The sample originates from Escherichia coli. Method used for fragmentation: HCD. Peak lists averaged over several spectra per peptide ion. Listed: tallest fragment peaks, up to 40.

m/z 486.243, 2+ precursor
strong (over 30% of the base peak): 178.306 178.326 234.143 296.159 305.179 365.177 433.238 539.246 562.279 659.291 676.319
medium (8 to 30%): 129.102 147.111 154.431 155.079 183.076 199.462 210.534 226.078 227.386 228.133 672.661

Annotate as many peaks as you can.
129.102 = y(1)-H2O, 147.111 = y(1), 155.079 = a(2), 183.076 = b(2), 228.133 = internal-LN, 234.143 = y(2), 296.159 = b(3), 305.179 = y(3), 433.238 = y(4), 539.246 = b(5), 562.279 = y(5), 659.291 = y(6)-NH3, 676.319 = y(6)

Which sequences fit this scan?
E(pyro)ALNEQASK
Confidence: 99%

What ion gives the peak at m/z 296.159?
Ion: b(3). m/z: 296.159. Corresponds to the first 3 residues (EAL), charge 1+.

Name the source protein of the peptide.
Succinylornithine transaminase (astC, P77581), residues 62 to 70.

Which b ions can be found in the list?
b2, b3 and b5.